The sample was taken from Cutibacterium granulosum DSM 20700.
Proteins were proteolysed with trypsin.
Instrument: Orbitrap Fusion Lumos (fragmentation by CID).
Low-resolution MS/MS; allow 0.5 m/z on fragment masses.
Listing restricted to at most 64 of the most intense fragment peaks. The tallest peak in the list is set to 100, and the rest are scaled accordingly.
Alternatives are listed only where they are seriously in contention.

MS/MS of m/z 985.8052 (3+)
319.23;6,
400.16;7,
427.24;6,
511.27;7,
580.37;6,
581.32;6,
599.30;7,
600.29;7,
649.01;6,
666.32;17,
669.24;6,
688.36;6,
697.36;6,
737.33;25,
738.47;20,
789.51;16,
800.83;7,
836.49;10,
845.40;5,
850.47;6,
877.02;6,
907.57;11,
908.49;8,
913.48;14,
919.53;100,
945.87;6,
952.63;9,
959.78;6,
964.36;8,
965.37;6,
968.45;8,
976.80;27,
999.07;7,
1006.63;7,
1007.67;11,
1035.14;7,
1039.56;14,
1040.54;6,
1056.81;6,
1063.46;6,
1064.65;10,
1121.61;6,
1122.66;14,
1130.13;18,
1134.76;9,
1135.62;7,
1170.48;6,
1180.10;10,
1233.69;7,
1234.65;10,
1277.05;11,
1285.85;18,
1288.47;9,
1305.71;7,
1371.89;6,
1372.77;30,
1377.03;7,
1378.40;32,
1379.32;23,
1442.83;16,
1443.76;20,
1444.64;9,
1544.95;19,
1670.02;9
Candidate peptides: {"VTPGGWVFDATRPTNDAMSYTGAQIDGK": "90%"}
Mods: none; Elemental formula: C129H195N35O43S; Monoisotopic mass: 2954.3869 Da; Precursor mass error: +2.3 ppm; Matched intensity: 32%; Bond coverage: 10 of 27; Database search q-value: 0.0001; Measured neutral mass: 2954.394 Da
Marked peaks:
319.23;6 "y3",
400.16;7 "none",
427.24;6 "none",
511.27;7 "none",
580.37;6 "b6-H2O",
581.32;6 "none",
599.30;7 "none",
600.29;7 "none",
649.01;6 "none",
666.32;17 "none",
669.24;6 "none",
688.36;6 "y7",
697.36;6 "b7",
737.33;25 "none",
738.47;20 "none",
789.51;16 "y8",
800.83;7 "none",
836.49;10 "none",
845.40;5 "none",
850.47;6 "none",
877.02;6 "none",
907.57;11 "none",
908.49;8 "none",
913.48;14 "none",
919.53;100 "y26³⁺",
945.87;6 "none",
952.63;9 "y9",
959.78;6 "none",
964.36;8 "none",
965.37;6 "none",
968.45;8 "none",
976.80;27 "none",
999.07;7 "y19²⁺",
1006.63;7 "none",
1007.67;11 "none",
1035.14;7 "none",
1039.56;14 "y10",
1040.54;6 "y10 iso1",
1056.81;6 "y20²⁺",
1063.46;6 "none",
1064.65;10 "none",
1121.61;6 "none",
1122.66;14 "none",
1130.13;18 "y21²⁺",
1134.76;9 "b21²⁺",
1135.62;7 "none",
1170.48;6 "none",
1180.10;10 "none",
1233.69;7 "none",
1234.65;10 "none",
1277.05;11 "none",
1285.85;18 "none",
1288.47;9 "none",
1305.71;7 "none",
1371.89;6 "none",
1372.77;30 "none",
1377.03;7 "b26²⁺",
1378.40;32 "y26²⁺",
1379.32;23 "none",
1442.83;16 "none",
1443.76;20 "none",
1444.64;9 "none",
1544.95;19 "none",
1670.02;9 "none"